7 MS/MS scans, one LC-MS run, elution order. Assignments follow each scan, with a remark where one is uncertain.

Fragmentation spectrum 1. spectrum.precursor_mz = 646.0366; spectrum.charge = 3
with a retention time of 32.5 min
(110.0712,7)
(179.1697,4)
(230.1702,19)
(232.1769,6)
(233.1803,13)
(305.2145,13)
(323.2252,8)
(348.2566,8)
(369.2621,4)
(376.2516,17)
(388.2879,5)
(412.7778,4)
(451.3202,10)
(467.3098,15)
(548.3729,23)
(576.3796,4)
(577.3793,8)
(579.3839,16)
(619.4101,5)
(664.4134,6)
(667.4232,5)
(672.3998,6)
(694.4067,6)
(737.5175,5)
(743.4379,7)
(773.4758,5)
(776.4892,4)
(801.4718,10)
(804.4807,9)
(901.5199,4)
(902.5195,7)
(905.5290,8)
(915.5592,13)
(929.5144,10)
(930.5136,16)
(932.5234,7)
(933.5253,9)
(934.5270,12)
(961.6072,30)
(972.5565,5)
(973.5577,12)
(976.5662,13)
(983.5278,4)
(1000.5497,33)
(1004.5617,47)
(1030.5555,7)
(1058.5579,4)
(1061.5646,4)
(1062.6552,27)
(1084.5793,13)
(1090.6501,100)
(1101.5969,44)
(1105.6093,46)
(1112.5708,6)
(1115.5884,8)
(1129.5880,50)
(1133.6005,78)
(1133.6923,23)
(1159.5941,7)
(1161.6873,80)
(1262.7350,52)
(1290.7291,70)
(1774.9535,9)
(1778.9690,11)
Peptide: [+304.2071]-SK[+304.2071]EAW[+31.9898]DAGK[+304.2071]
Match probability: 0.40
Alternatives: other (prob. 0.60)
Fragment assignments: 305.2145: intact tag, 412.7778: b2^2, 451.3202: y1, 579.3839: y3, 694.4067: y4, 983.5278: y6, 1112.5708: y7

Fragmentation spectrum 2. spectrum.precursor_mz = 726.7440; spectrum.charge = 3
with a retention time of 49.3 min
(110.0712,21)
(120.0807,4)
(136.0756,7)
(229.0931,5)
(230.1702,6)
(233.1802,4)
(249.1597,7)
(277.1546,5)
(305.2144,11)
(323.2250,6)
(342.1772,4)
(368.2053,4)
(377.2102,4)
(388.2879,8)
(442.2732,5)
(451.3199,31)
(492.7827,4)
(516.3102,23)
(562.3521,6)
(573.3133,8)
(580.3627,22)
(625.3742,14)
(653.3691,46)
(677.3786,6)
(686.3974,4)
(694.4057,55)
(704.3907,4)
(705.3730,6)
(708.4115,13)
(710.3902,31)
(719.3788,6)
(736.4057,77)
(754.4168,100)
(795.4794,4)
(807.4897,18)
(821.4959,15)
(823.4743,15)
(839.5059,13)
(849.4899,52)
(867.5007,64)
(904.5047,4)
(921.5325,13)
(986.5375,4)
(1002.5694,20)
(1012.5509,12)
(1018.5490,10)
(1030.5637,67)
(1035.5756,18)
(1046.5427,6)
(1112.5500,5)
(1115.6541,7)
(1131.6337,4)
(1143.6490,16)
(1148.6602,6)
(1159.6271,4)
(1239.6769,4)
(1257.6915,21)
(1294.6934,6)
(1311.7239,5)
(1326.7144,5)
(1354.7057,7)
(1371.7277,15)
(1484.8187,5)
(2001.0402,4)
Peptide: [+304.2071]-PNHTIYINNLNEK[+304.2071]
Match probability: 0.99
Modified residues: a TMTpro tag on the N-terminus and a TMTpro tag on K13 | Monoisotopic mass: 2177.2090 Da | Backbone bonds with an ion: 11 of 12 | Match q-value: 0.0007 | Species: Rattus norvegicus | Order taken from the database: P1-N2
Fragment assignments: 110.0712: immonium H, 136.0756: immonium Y, 229.0931: int(NN), 249.1597: int(IY-CO), 277.1546: int(IY), 305.2144: intact tag, 342.1772: int(INN), 451.3199: y1, 516.3102: b2, 562.3521: y2-H2O, 580.3627: y2, 625.3742: a3, 653.3691: b3, 677.3786: y3-NH3, 694.4057: y3, 704.3907: y9-NH3^2, 736.4057: b4-H2O, 754.4168: b4, 807.4897: y4, 839.5059: a5, 849.4899: b5-H2O, 867.5007: b5, 904.5047: y5-NH3, 921.5325: y5, 1002.5694: a6, 1012.5509: b6-H2O, 1018.5490: y6-NH3, 1030.5637: b6, 1035.5756: y6, 1115.6541: a7, 1131.6337: y7-NH3, 1143.6490: b7, 1148.6602: y7, 1239.6769: b8-H2O, 1257.6915: b8, 1294.6934: y8-NH3, 1311.7239: y8, 1354.7057: b9-NH3, 1371.7277: b9, 1484.8187: b10

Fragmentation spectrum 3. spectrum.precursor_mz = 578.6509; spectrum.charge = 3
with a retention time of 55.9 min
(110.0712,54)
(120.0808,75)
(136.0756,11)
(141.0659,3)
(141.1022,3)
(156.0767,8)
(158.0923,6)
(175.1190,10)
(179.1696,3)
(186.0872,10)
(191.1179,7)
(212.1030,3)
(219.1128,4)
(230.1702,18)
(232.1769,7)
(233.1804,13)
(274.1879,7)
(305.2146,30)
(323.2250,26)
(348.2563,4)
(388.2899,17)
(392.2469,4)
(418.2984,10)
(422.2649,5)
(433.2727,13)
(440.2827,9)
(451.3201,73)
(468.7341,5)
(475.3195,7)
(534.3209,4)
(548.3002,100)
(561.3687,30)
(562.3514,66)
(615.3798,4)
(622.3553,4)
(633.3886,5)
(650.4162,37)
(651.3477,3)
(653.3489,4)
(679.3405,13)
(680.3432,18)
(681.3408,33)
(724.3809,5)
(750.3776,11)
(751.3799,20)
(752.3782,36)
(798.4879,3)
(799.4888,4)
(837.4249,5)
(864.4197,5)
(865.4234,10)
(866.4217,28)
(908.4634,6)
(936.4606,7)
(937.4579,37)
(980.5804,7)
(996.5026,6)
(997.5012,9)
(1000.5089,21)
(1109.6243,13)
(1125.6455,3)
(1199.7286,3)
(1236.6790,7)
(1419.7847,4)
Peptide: [+304.2071]-QDMANAFAQK[+304.2071] with an M+2 precursor
Match probability: 0.99
Modified residues: a TMTpro tag on the N-terminus and a TMTpro tag on K10 | Monoisotopic mass: 1730.9271 Da | Backbone bonds with an ion: 7 of 9 | Species: Rattus norvegicus | Order taken from the database: A6-F7, A8-Q9
Fragment assignments: 120.0808: immonium F, 305.2146: intact tag, 433.2727: b1, 451.3201: y1, 548.3002: b2, 561.3687: y2-H2O, 562.3514: y2-NH3, 633.3886: y3-NH3, 650.4162: y3, 651.3477: a3, 679.3405: b3, 680.3432: b3 M+1, 681.3408: b3 M+2, 750.3776: b4, 751.3799: b4 M+1, 752.3782: b4 M+2, 864.4197: b5, 865.4234: b5 M+1, 866.4217: b5 M+2

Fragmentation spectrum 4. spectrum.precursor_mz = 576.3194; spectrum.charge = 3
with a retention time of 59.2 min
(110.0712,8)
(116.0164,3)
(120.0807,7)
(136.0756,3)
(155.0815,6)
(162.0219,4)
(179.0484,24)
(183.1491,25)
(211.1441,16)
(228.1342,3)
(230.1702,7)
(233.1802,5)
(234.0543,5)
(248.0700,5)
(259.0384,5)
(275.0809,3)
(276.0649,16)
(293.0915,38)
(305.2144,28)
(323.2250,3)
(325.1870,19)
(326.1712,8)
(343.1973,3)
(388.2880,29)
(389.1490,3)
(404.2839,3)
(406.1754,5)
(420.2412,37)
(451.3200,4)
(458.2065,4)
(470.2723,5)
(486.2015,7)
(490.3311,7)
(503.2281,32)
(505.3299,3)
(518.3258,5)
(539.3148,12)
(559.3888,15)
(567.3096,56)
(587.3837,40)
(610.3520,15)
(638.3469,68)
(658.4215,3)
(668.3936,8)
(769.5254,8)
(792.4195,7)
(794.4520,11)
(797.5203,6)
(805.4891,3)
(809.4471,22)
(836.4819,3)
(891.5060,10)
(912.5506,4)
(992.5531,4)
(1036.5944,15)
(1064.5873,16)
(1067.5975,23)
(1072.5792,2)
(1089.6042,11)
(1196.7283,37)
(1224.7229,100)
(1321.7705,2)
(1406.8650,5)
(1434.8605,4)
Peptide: [+304.2071]-DFAPGK[+304.2071]PLNC[+57.0215]
Match probability: 0.99
Modified residues: a TMTpro tag on the N-terminus, a TMTpro tag on K6 and carbamidomethylation on C10 | Monoisotopic mass: 1725.9369 Da | Backbone bonds with an ion: 9 of 9 | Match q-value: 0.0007 | Species: Rattus norvegicus | Order taken from the database: none
Fragment assignments: 120.0807: immonium F, 155.0815: int(PG), 179.0484: y1, 183.1491: int(PL-CO), 211.1441: int(PL), 228.1342: int(LN), 275.0809: y2-H2O, 276.0649: y2-NH3, 293.0915: y2, 305.2144: intact tag, 325.1870: int(PLN), 389.1490: y3-NH3, 406.1754: y3, 420.2412: b1, 486.2015: y4-NH3, 490.3311: int(GK[+304.2071]), 503.2281: y4, 539.3148: a2, 567.3096: b2, 587.3837: int(PGK[+304.2071]), 610.3520: a3, 638.3469: b3, 658.4215: int(APGK[+304.2071]), 792.4195: b5, 797.5203: int(PGK[+304.2071]PL), 992.5531: y6, 1072.5792: y7-NH3, 1089.6042: y7, 1196.7283: a6, 1224.7229: b6, 1321.7705: b7, 1406.8650: a8, 1434.8605: b8

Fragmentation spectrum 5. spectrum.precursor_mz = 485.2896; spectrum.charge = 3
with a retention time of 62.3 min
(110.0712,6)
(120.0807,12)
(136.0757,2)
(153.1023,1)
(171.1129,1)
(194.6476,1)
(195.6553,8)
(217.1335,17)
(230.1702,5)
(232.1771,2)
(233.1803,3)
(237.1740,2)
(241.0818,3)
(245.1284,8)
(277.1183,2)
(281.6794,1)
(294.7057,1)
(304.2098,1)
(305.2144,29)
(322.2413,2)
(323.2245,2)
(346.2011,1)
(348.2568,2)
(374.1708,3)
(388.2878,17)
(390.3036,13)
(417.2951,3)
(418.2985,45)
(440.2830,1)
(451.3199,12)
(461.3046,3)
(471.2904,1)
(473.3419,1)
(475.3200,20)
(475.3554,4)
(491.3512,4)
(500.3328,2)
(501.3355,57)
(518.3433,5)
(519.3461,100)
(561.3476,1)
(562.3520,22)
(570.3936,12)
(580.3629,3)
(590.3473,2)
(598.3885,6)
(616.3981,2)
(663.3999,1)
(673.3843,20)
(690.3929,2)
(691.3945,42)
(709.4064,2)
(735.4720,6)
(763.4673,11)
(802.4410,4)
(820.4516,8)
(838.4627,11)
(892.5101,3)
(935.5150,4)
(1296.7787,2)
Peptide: [+304.2071]-ITPFEE[-18.0106]K[+304.2071]
Match probability: 0.85
Alternatives: [+304.2071]-ITPFE[-18.0106]EK[+304.2071] (prob. 0.05)
The fragments leave the site open.
Modified residues: a TMTpro tag on the N-terminus, dehydration on E6 and a TMTpro tag on K7 | Monoisotopic mass: 1452.8474 Da | Backbone bonds with an ion: 6 of 6 | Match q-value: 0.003 | Order taken from the database: none
Fragment assignments (top candidate): 120.0807: immonium F, 217.1335: int(PF-CO), 241.0818: int(EE[-18.0106]), 245.1284: int(PF), 277.1183: int(FE), 281.6794: y2^2, 305.2144: intact tag, 346.2011: y3^2, 374.1708: int(PFE), 390.3036: a1, 418.2985: b1, 451.3199: y1, 491.3512: a2, 501.3355: b2-H2O, 519.3461: b2, 562.3520: y2, 598.3885: b3-H2O, 616.3981: b3, 673.3843: y3-H2O, 691.3945: y3, 735.4720: a4, 763.4673: b4, 820.4516: y4-H2O, 838.4627: y4, 892.5101: b5, 935.5150: y5

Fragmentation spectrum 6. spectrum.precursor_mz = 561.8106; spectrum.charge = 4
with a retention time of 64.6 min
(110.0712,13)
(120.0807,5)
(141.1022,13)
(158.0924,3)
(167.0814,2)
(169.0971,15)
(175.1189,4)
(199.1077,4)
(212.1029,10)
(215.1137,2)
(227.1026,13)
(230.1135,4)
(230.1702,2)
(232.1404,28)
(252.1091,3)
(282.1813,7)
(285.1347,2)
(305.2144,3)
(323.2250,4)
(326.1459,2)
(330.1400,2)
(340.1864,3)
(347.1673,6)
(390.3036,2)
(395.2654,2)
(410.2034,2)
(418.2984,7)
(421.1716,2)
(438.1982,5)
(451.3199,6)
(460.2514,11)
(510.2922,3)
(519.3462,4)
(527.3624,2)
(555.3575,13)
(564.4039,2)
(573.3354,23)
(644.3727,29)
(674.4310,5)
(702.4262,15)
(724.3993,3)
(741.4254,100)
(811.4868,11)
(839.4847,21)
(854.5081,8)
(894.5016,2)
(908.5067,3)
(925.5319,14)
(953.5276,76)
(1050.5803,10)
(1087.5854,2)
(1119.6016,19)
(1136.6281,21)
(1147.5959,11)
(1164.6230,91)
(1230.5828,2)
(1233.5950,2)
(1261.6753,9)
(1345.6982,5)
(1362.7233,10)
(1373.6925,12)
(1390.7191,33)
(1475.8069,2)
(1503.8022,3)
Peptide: [+304.2071]-LHFHNPNPEIPALLDGR
Match probability: 0.99
Modified residues: a TMTpro tag on the N-terminus | Monoisotopic mass: 2243.2136 Da | Backbone bonds with an ion: 16 of 16 | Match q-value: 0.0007 | Species: Rattus norvegicus | Order taken from the database: none
Fragment assignments: 110.0712: immonium H, 120.0807: immonium F, 141.1022: int(PA-CO), 158.0924: y1-NH3, 169.0971: int(PA), 175.1189: y1, 199.1077: int(PE-CO), 212.1029: int(NP), 215.1137: y2-NH3, 227.1026: int(PE), 232.1404: y2, 252.1091: int(HN), 282.1813: int(IPA), 285.1347: int(HF), 305.2144: intact tag, 326.1459: int(NPN), 330.1400: y3-NH3, 340.1864: int(PEI), 347.1673: y3, 390.3036: a1, 395.2654: int(IPAL), 418.2984: b1, 438.1982: int(PNPE), 460.2514: y4, 510.2922: int(PALLD), 527.3624: a2, 555.3575: b2, 573.3354: y5, 644.3727: y6, 674.4310: a3, 702.4262: b3, 724.3993: y7-NH3, 741.4254: y7, 811.4868: a4, 839.4847: b4, 854.5081: y8, 925.5319: a5, 953.5276: b5, 1050.5803: b6, 1136.6281: a7, 1147.5959: b7-NH3, 1164.6230: b7, 1261.6753: b8, 1362.7233: a9, 1373.6925: b9-NH3, 1390.7191: b9, 1475.8069: a10, 1503.8022: b10

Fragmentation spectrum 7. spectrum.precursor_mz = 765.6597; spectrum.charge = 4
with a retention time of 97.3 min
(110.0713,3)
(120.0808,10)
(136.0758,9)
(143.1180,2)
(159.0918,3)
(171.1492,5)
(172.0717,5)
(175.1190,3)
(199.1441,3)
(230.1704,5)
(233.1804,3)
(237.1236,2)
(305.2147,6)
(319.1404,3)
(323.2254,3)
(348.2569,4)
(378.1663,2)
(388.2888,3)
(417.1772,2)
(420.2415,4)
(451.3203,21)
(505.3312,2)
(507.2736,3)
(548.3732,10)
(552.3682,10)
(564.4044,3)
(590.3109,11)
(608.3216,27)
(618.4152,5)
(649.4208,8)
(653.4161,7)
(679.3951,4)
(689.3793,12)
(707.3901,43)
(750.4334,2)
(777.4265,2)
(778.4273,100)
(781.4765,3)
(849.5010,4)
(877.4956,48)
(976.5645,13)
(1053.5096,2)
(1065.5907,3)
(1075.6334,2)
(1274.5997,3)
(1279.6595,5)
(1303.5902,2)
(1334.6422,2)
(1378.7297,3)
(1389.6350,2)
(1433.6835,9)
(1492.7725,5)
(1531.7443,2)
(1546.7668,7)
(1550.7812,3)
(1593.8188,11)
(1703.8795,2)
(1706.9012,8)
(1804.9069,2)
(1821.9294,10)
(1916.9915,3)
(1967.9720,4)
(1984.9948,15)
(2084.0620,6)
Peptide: unassigned

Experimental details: organism=Rattus norvegicus. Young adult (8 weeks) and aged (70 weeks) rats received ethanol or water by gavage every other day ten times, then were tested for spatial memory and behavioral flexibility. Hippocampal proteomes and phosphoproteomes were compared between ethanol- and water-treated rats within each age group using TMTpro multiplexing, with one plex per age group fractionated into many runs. Conditions of this sample: material: hippocampus; time: aged (70 weeks old at start); tmt mix: ethanol gavage and water gavage rats; fraction: 6. Digestion enzyme: trypsin. The data come from Q Exactive HF.